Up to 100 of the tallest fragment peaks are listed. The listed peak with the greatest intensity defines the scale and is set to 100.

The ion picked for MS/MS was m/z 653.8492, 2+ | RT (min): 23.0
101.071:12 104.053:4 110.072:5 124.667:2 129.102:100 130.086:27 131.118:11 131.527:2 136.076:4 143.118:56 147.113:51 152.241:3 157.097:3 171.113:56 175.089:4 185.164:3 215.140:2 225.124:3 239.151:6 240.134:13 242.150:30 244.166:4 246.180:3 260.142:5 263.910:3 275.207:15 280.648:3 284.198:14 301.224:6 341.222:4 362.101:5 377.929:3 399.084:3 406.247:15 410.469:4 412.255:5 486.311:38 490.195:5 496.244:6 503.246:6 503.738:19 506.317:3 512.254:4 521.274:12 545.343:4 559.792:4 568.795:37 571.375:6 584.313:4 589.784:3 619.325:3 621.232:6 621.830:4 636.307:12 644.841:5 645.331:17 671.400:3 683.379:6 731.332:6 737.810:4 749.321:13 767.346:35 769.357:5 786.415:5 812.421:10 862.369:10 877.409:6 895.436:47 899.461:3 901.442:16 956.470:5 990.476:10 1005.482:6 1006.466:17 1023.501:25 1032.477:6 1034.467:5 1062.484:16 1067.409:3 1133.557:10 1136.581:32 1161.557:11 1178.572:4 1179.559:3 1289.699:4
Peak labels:
  101.071 imm. Q
  104.053 imm. M
  129.102 y1-H2O
  130.086 y1-NH3
  143.118 a2
  147.113 y1
  171.113 b2
  242.150 int LQ
  260.142 int KM
  275.207 y2
  284.198 b3
  362.101 int MDD
  406.247 y3
  412.255 b4
  490.195 int KMDD
  503.246 y8-H2O++
  503.738 y8-NH3++
  512.254 y8++
  521.274 y4
  559.792 y9-H2O++
  568.795 y9++
  636.307 y5
  644.841 precursor-H2O++
  645.331 precursor-NH3++
  671.400 b6
  749.321 y6-H2O
  767.346 y6
  786.415 b7
  895.436 y7
  901.442 b8
  1005.482 y8-H2O
  1006.466 y8-NH3
  1023.501 y8
  1032.477 b9
  1136.581 y9
Best match: AVLQKMDDMKK
Confidence: 0.99
Modifications: none
Elemental formula: C55H99N15O17S2
Share of listed intensity explained: 71%
Bonds covered: 9 of 10
Taxon: Homo sapiens

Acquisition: organism=Homo sapiens. Sample conditions: strain: SUP-B15; material: cells; extract: HLA class I bound peptides (immunoprecipitation); method: Q Exactive. Fragment ions were generated by HCD.